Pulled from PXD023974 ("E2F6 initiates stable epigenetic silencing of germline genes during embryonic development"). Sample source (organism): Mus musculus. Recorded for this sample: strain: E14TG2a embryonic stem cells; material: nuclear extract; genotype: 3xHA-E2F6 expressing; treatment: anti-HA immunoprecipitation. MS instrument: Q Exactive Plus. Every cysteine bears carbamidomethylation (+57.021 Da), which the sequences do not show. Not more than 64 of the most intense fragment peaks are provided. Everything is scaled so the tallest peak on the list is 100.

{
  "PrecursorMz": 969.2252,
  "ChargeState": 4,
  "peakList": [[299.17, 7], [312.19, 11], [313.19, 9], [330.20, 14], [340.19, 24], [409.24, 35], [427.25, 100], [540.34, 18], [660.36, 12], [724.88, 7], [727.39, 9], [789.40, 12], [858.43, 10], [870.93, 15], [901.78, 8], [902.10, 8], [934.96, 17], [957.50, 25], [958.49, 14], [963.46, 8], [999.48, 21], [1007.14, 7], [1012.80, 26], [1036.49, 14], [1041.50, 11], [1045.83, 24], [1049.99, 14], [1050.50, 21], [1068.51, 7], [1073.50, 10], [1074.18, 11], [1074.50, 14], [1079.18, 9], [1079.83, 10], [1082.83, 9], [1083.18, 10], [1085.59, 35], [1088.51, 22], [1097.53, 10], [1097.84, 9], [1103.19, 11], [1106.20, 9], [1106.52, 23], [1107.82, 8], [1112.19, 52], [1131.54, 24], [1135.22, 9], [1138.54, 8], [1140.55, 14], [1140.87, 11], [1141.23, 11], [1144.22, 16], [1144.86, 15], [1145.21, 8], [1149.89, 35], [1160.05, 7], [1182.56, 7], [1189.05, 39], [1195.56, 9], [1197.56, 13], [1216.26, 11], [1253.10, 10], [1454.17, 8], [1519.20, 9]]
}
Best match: RPTCVIMVKPHEEYQETYDKCLEEVQALPTPL (confidence 99%)
Protein: H/ACA ribonucleoprotein complex subunit 2 (Nhp2, Q9CRB2) | Position in protein: 122-153 | Protein's organism: Mus musculus | Precursor neutral mass: 3872.872 Da
Fragment annotation: 299.17 is internal VQA | 312.19 is y3-H2O | 313.19 is internal QAL | 330.20 is y3 | 409.24 is y4-H2O | 427.25 is y4 | 540.34 is y5 | 660.36 is b11 2+ | 724.88 is b12 2+ | 727.39 is b6 | 789.40 is b13 2+ | 858.43 is b7 | 870.93 is b14 2+ | 934.96 is b15 2+ | 957.50 is b8 | 958.49 is b8 isotope | 999.48 is b16 2+ | 1012.80 is b24 3+ | 1041.50 is b17-NH3 2+ | 1045.83 is b25 3+ | 1085.59 is b9 | 1088.51 is b26 3+ | 1112.19 is b27 3+ | 1131.54 is b18 2+ | 1140.55 is y19-NH3 2+ | 1149.89 is b28 3+ | 1189.05 is b19 2+ | 1253.10 is b20 2+ | 1454.17 is b23 2+